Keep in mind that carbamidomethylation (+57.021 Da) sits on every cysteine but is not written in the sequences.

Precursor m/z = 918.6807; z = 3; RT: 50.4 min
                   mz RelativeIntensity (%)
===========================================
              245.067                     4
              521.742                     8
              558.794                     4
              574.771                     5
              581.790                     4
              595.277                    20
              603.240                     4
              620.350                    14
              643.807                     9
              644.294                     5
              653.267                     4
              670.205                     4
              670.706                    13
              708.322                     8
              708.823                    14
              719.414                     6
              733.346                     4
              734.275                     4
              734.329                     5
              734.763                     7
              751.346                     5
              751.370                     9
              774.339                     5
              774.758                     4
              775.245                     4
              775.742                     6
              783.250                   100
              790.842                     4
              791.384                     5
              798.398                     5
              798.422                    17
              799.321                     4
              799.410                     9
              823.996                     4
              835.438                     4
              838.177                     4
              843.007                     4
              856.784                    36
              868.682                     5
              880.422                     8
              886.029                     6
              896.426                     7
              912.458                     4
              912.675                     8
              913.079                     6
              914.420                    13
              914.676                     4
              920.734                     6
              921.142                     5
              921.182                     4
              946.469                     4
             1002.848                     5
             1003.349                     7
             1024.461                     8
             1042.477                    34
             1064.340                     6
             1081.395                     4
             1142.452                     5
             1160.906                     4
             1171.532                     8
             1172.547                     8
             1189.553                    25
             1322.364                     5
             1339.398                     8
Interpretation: EEEIHIYQFPECDS[Phospho]DEDEDFK 90%
Calculated monoisotopic mass: 2753.0364 Da
Precursor mass error: -5.9 ppm
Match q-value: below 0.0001
Source protein: Septin-1 (SEPTIN1, Q8WYJ6)
Residues: 198-218
Assignments:
653.267 y5
1064.340 y8
1339.398 y10
670.205 y10 2+
783.250 y12 2+
856.784 y13 2+
751.370 b6
914.420 b7
1042.477 b8
521.742 b8 2+
1189.553 b9
595.277 b9 2+
643.807 b10 2+
708.322 b11 2+
1081.395 y9-H3PO4
1322.364 y10-NH3
733.346 b6-H2O
896.426 b7-H2O
1024.461 b8-H2O
1171.532 b9-H2O
886.029 precursor-H3PO4 3+
912.675 precursor-H2O 3+

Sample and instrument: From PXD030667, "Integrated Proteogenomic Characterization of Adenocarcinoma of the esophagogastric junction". The origin of the sample is Homo sapiens. The protease used was trypsin. The data come from autoflex.